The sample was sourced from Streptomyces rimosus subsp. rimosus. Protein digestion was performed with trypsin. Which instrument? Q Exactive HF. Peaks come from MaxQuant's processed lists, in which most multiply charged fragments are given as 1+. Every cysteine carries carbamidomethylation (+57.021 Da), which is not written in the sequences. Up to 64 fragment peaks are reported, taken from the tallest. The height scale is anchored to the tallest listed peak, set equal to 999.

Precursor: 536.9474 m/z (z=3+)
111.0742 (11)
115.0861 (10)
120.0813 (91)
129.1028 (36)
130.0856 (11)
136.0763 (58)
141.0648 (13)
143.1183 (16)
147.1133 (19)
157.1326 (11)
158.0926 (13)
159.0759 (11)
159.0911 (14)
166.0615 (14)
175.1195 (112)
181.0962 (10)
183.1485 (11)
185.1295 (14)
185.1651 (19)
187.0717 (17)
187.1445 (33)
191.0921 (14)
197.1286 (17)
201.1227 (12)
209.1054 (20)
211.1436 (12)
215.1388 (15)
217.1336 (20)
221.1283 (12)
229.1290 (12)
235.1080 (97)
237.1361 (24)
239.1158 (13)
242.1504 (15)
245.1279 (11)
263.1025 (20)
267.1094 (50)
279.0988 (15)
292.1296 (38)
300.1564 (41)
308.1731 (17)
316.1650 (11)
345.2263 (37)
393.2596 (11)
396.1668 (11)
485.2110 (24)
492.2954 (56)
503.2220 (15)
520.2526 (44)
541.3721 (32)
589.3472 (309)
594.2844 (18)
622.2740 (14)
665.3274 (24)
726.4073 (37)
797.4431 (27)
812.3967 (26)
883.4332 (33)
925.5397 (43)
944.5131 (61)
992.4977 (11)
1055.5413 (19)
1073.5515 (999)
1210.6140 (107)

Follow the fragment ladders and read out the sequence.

The uncharged mass of the precursor at m/z 536.9474 (3+) is 1607.820 Da.

Reading from the C-terminal end, the y series starts at water plus a proton (19.018):
y1 175.1195: +156.1017 = R
y3 345.2263: +170.1068 = a gap that may be A + V, or G + L/I (this step gives no order)
y4 492.2954: +147.0691 = F
y5 589.3472: +97.0518 = P
y6 726.4073: +137.0601 = H
y7 797.4431: +71.0358 = A
y8 944.5131: +147.0700 = F
y9 1073.5515: +129.0384 = E
y10 1210.6140: +137.0625 = H
Delta mass, final y ion to intact peptide (MH+): 398.21 = residues left unassigned

b-ion series, N-terminus onward, starting at 1.007 (a proton):
b? 187.0717: +186.0644 = a gap that may be W, or A + D, or E + G (this step gives no order)
b? 300.1564: +113.0847 = L/I
b? 665.3274: +365.1710 = residues left unassigned
b? 812.3967: +147.0693 = F
b? 883.4332: +71.0365 = A

Across the two ladders, b 300.1564 to the complement of y 1210.6140: 99.06 = V

The steps fix [gap 186.0644]LVHEFAHPF[gap 170.1068]R, where a mass stands for residues that they leave open. L stands for leucine or isoleucine, which have the same mass.

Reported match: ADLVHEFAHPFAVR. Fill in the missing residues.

Gap 186.0644 -> AD (186.064)
Gap 170.1068 -> AV (170.106)
Total: 1607.821 Da calculated, 1607.820 Da from the precursor.

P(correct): 0.99
Labelled peaks: 175.1195 -> y1, 345.2263 -> y3, 492.2954 -> y4, 589.3472 -> y5, 726.4073 -> y6, 797.4431 -> y7, 944.5131 -> y8, 1073.5515 -> y9, 1210.6140 -> y10, 187.0717 -> b2, 300.1564 -> b3, 665.3274 -> b6, 812.3967 -> b7, 883.4332 -> b8, 158.0926 -> y1-NH3, 1055.5413 -> y9-H2O, 159.0759 -> a2, 209.1054 -> int(AH), 217.1336 -> int(PF-CO), 237.1361 -> int(VH), 239.1158 -> int(HE-CO), 245.1279 -> int(PF), 267.1094 -> int(HE), 316.1650 -> int(PFA), 120.0813 -> imm F